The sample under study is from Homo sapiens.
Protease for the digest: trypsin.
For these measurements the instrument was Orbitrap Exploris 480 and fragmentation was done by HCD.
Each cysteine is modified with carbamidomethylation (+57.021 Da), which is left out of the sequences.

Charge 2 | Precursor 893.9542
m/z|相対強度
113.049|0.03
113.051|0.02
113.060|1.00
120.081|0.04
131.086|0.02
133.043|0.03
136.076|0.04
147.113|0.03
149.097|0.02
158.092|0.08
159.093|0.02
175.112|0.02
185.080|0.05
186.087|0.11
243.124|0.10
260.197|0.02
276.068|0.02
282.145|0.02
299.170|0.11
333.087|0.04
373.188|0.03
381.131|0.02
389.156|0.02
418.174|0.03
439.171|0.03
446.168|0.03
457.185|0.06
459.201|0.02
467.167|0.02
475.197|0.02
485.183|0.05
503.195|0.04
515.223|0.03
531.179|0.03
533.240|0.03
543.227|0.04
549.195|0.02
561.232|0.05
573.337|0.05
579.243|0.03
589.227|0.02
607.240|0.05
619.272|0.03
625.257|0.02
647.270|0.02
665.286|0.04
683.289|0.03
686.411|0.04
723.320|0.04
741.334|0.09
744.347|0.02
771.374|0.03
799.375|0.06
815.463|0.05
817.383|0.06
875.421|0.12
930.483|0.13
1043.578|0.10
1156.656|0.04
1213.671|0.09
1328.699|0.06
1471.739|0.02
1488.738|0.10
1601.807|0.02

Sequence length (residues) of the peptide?
The peptide has 16 residues.

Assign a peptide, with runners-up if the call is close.
NALCDGLIDELNQALK (0.99)

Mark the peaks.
{"immonium C(cam)": 133.043, "y1": 147.113, "a2": 158.092, "b2": 186.087, "y2": 260.197, "b3-NH3": 282.145, "b3": 299.170, "int. CDG": 333.087, "int. LCDG": 446.168, "b4": 459.201, "y5": 573.337, "y6": 686.411, "b7": 744.347, "y7": 815.463, "y8": 930.483, "y9": 1043.578, "y10": 1156.656, "y11": 1213.671, "y12": 1328.699, "y13": 1488.738, "y14": 1601.807}

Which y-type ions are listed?
y1, y2, y5, y6, y7, y8, y9, y10, y11, y12, y13 and y14.

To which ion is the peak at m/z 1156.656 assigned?
The ion y10 accounts for m/z 1156.656: the last 10 residues (LIDELNQALK), charge 1+.

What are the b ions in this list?
b2, b3, b4 and b7.